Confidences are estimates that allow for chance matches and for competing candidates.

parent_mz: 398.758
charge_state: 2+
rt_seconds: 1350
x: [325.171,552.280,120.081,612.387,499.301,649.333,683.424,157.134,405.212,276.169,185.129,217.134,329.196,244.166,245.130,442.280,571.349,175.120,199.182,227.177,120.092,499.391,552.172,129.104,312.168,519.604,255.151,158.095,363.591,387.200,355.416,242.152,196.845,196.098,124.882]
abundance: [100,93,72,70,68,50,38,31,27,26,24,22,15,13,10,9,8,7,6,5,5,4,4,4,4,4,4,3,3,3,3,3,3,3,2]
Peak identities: 157.134 = a2; 158.095 = y1-NH3; 175.120 = y1; 185.129 = b2; 242.152 = ALG internal; 312.168 = y3-NH3; 329.196 = y3; 442.280 = y4; 499.301 = y5; 612.387 = y6; 683.424 = y7
Candidates, best first:
* LALGIGPR (prob. 99%)
Mods: none
Chemical formula: C36H65N11O9
Calculated mass: 795.4967 Da
Bonds covered: 6 of 7
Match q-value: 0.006
Residues whose order the peaks leave open: G6-P7

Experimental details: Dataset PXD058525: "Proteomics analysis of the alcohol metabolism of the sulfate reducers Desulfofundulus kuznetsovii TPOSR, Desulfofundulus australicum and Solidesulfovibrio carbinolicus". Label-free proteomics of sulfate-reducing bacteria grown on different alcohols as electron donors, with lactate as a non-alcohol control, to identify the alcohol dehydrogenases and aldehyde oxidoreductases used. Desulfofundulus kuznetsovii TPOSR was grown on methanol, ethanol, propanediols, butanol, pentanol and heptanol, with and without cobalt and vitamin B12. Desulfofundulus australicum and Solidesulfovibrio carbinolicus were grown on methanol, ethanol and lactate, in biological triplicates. Sample details: material: cells; genotype: wild type; treatment: electron donor: ethanol; dose: 20 mM; medium: sulfate basal medium with cobalt and vitamin B12; time: mid-exponential phase. Digestion was done with trypsin. MS2 spectra: HCD, acquired on Orbitrap Exploris 480.